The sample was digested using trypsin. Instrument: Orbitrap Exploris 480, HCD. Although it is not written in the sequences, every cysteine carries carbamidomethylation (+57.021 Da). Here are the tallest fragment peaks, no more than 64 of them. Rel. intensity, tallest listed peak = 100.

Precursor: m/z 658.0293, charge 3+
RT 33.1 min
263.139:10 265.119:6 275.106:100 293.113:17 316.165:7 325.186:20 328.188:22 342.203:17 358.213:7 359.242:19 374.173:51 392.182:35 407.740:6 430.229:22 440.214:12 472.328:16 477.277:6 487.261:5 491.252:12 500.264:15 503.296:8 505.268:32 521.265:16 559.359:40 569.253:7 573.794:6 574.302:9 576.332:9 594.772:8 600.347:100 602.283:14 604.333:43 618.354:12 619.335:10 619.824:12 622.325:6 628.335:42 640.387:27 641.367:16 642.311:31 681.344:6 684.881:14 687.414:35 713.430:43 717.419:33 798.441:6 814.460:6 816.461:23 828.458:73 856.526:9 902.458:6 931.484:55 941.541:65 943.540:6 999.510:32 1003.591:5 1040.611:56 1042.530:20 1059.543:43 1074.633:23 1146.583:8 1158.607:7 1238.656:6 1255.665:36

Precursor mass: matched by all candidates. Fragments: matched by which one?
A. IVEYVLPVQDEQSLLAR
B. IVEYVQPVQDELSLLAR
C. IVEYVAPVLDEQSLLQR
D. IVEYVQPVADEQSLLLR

Candidate A: IVEYVLPVQDEQSLLAR.

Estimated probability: 99%
Annotated peaks: 325.186 int PVQ; 342.203 b3; 359.242 y3; 374.173 int VEY-H2O; 392.182 int VEY; 440.214 int PVQD; 472.328 y4; 487.261 b4-H2O; 491.252 int VEYV; 505.268 b4; 521.265 y9-H2O^2+; 559.359 y5; 569.253 int PVQDE; 604.333 b5; 619.335 y11-H2O^2+; 619.824 y11-NH3^2+; 628.335 y11^2+; 684.881 y12^2+; 687.414 y6; 717.419 b6; 798.441 y7-H2O; 814.460 b7; 816.461 y7; 931.484 y8; 1042.530 y9-NH3; 1059.543 y9; 1158.607 y10; 1238.656 y11-NH3; 1255.665 y11
Probable second peptide in the scan: APFPFIPDPEGK, charge 2, m/z 657.84; its peaks: 316.165 b3; 430.229 y4; 642.311 y6; 902.458 y8; 999.510 y9; 1146.583 y10